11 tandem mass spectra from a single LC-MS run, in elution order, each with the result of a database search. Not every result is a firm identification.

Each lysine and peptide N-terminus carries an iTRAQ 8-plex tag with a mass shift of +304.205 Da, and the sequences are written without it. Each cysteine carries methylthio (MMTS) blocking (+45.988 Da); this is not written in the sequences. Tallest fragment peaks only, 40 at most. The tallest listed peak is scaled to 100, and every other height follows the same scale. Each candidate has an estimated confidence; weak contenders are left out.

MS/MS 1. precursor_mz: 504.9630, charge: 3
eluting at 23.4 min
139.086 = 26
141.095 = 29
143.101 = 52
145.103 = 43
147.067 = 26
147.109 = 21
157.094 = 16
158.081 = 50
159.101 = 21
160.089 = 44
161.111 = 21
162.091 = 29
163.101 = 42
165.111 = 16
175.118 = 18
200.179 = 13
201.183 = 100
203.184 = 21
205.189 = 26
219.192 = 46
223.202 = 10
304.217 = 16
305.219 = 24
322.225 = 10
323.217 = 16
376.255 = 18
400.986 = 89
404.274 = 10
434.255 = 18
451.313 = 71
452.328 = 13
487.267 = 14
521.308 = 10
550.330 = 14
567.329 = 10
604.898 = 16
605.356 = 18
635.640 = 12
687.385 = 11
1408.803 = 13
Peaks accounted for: no assignments
Top candidate: not identified

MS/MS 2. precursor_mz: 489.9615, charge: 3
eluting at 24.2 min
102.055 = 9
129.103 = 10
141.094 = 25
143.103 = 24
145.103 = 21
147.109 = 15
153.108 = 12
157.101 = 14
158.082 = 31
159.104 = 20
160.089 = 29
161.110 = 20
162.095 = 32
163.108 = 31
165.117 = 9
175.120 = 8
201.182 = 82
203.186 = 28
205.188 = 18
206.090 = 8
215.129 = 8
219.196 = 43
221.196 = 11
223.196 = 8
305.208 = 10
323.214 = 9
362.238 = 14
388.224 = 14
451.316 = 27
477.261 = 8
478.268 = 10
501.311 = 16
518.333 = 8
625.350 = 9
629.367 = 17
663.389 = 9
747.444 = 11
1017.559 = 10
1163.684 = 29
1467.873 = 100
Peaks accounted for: no assignments
Top candidate: no peptide assigned

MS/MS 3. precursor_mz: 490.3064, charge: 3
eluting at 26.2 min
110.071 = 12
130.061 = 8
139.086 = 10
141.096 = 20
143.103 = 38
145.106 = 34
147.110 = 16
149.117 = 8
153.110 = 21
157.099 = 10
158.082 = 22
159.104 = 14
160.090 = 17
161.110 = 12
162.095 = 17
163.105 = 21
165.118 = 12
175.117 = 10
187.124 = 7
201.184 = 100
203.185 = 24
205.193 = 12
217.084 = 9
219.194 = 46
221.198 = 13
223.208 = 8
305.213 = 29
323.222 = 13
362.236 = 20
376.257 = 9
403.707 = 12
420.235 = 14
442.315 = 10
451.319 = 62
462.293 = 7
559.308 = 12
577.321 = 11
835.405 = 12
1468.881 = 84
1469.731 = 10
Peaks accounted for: no assignments
Top candidate: no peptide assigned

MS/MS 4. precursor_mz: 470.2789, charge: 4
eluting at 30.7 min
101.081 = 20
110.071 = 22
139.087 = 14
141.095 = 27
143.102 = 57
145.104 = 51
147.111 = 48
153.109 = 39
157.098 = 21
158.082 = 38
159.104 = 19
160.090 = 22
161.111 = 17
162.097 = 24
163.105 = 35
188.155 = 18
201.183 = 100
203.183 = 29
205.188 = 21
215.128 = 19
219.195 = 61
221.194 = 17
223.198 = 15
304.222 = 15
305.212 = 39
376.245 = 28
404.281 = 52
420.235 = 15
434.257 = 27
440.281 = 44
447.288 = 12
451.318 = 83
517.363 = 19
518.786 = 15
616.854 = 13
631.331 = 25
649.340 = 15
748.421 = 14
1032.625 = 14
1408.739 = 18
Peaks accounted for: y1 451.318, y6²⁺ 518.786, y8²⁺ 616.854, b1 404.281, b2 517.363, cleaved tag 305.212
Top candidate: VIEPVGNREEK (leaning, 75%); something else (doubtful, 25%)

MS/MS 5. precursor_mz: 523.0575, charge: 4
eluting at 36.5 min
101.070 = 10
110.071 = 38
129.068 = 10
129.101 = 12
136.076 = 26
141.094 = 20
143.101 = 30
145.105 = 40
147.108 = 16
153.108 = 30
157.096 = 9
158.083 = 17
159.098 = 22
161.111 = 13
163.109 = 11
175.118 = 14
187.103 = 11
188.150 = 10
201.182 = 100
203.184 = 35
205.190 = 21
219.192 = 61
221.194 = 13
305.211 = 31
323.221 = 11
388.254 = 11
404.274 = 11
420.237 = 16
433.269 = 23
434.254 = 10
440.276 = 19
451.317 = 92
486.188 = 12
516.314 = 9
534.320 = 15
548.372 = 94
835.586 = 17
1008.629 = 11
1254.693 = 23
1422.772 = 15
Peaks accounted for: no assignments
Top candidate: no confident match

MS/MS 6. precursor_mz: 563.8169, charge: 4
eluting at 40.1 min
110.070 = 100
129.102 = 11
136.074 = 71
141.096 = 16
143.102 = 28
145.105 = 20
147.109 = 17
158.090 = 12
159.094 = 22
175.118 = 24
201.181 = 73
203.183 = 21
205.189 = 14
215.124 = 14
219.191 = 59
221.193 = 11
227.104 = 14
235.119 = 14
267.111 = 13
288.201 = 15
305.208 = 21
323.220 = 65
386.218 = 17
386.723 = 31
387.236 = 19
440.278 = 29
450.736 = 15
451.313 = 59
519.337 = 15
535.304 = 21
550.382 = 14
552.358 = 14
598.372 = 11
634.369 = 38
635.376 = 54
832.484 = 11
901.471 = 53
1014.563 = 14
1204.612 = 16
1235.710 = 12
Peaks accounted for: y1 451.313, b5 832.484
Top candidate: DALIDELELELDQK (doubtful, 35%); something else (leaning, 65%)

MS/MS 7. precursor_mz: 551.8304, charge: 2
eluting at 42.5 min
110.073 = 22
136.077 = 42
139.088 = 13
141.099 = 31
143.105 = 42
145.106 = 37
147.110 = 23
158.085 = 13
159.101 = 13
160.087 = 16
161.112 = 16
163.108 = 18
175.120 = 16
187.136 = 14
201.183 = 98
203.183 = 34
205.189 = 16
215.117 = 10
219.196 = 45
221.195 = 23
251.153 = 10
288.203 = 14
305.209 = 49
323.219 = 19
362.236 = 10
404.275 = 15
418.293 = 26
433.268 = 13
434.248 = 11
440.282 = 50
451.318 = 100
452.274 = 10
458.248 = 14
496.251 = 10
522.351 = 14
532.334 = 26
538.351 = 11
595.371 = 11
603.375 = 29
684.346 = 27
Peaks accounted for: y1 175.120, y2 288.203, b2 532.334
Top candidate: NLEPGLR (doubtful, 30%); GVAAPVER (doubtful, 15%); something else (tentative, 55%)
Different peptides fit this precursor.

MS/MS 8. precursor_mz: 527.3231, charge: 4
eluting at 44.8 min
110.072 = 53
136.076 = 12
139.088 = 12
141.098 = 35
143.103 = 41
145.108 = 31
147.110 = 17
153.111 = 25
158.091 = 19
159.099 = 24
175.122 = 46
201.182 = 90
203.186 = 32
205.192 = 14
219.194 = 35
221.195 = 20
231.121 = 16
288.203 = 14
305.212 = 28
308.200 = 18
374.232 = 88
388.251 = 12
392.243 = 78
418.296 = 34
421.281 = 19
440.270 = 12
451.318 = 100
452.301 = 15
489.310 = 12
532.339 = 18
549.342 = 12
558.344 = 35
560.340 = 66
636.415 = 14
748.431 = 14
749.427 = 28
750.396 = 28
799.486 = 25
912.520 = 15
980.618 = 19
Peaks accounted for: no assignments
Top candidate: none found

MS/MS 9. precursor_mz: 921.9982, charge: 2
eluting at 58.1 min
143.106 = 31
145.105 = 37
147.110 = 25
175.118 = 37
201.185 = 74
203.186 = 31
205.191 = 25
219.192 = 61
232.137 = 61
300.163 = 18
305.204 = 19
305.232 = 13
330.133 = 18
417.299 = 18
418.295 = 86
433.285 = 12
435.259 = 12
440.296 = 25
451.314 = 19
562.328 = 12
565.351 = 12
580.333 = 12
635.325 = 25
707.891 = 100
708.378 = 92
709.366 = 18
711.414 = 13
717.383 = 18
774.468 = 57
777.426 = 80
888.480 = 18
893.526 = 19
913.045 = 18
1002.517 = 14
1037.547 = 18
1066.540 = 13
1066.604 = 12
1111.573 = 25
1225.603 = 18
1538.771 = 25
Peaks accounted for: y1 175.118, y7 777.426, y11 1225.603, b1 418.295
Top candidate: LSLEFGDPASSLFR (tentative, 60%); something else (tentative, 40%)

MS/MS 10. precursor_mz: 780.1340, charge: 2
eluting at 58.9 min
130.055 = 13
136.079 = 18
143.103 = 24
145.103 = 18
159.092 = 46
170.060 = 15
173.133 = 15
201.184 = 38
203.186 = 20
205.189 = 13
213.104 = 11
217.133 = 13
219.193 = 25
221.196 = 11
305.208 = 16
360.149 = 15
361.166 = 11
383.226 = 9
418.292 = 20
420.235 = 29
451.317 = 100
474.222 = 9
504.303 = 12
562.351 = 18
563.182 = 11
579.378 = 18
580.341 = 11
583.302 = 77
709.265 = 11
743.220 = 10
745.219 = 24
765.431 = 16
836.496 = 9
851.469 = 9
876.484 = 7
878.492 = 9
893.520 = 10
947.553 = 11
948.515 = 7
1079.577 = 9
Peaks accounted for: no assignments
Top candidate: unassigned

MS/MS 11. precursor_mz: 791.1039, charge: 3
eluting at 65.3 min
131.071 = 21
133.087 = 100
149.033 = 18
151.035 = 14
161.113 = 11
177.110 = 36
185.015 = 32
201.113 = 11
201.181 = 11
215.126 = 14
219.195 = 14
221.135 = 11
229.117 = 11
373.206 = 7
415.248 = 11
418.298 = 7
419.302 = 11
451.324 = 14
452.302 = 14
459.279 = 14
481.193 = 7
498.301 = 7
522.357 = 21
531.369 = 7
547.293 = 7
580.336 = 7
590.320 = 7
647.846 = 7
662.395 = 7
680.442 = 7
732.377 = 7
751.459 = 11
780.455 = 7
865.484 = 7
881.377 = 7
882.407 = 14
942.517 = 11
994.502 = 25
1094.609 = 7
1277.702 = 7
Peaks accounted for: y1 451.324, y2 522.357, y5 751.459, b1 418.298, b6 994.502
Top candidate: ICQADIVEAVDIASAAK (leaning, 70%); something else (doubtful, 30%)

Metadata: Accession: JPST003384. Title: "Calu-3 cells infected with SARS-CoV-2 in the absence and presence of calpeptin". The sample was obtained from Homo sapiens. Sample details: strain: Calu-3; material: cells. Digestion of the proteins employed trypsin. The instrument was TripleTOF 5600.